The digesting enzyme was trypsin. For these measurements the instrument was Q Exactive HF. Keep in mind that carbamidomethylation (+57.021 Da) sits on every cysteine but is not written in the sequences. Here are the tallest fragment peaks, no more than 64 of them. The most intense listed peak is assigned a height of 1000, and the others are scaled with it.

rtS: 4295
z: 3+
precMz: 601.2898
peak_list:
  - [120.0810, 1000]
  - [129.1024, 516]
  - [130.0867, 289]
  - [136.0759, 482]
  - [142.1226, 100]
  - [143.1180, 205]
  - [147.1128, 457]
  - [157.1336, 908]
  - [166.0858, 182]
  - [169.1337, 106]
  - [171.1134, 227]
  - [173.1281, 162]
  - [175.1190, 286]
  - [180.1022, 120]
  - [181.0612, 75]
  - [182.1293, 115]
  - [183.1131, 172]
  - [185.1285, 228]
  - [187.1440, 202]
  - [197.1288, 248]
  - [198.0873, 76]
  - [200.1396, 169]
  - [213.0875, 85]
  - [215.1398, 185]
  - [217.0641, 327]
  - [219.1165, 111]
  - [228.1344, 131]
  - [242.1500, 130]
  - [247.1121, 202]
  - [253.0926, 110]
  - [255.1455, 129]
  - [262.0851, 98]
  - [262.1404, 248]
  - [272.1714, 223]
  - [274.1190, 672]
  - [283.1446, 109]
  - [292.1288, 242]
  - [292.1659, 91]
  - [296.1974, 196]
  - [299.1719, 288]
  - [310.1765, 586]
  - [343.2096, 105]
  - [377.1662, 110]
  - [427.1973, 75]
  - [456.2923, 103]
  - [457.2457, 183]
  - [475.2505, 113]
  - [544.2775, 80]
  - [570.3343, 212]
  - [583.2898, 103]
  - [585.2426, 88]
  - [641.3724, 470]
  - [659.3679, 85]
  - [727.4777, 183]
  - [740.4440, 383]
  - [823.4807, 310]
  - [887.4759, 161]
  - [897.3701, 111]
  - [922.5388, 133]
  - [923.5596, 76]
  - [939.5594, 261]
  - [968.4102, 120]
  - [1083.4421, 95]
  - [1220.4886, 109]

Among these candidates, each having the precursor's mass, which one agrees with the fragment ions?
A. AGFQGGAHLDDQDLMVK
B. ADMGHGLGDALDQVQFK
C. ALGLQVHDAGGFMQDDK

Answer: C, ALGLQVHDAGGFMQDDK. b and y ions that find a matching peak: 1 for A, 1 for B and 9 for C.

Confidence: 99%
Assigned peaks:
mz,ion
120.0810,Imm-F
129.1024,y1-H2O+
130.0867,y1-NH3+
147.1128,y1+
157.1336,a2+
185.1285,b2+
242.1500,b3+
262.1404,y2+
299.1719,int GLQ
377.1662,y3+
887.4759,b9-H2O+
897.3701,y8+
968.4102,y9+
1083.4421,y10+
1220.4886,y11+